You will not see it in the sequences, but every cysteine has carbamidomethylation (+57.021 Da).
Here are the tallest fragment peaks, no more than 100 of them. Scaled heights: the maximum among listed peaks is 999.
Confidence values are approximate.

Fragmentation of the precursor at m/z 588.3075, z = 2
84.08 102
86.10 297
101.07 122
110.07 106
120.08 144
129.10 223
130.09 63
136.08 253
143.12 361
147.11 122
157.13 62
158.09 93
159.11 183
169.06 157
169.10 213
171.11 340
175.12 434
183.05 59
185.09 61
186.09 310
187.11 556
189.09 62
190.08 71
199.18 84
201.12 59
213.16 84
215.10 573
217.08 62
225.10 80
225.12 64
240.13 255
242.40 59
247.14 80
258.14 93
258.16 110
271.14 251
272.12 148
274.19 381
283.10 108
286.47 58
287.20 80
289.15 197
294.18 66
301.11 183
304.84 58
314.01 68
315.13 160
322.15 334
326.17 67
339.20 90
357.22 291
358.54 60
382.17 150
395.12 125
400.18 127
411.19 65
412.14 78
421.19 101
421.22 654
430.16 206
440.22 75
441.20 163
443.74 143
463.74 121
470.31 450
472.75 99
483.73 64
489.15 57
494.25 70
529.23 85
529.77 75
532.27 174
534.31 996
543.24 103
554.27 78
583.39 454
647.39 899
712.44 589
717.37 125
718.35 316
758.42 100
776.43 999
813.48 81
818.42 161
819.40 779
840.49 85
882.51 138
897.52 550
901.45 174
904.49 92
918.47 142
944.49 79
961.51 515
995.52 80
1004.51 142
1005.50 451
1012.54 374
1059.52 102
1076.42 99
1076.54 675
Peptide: VASVTWEQ(deam)VR (very high, 98%)
PTMs: deamidation on Q8
Theoretical neutral mass: 1174.5982 Da
Backbone bonds with an ion: 8 of 9
Source protein: Large ribosomal subunit protein uL11 (rplK, A0A0H5B2V0)
Residues: 97-106
Observed mass: 1174.600 Da
Order not shown by the fragments: E7-Q8
Peak labels: 143.12 is a2, 158.09 is y1-NH3, 171.11 is b2, 175.12 is y1, 240.13 is b3-H2O, 258.14 is b3, 274.19 is y2, 339.20 is b4-H2O, 494.25 is y8-H2O 2+, 529.77 is y9-H2O 2+, 532.27 is y4, 718.35 is y5, 819.40 is y6, 901.45 is y7-NH3, 918.47 is y7, 1005.50 is y8, 1059.52 is y9-NH3, 1076.54 is y9

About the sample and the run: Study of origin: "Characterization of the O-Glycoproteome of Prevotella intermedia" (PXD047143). Sample from Prevotella intermedia ATCC 25611 = DSM 20706. Sample conditions: strain: ATCC 25611. The proteins were cleaved with trypsin. Instrument of acquisition: Orbitrap Fusion Lumos.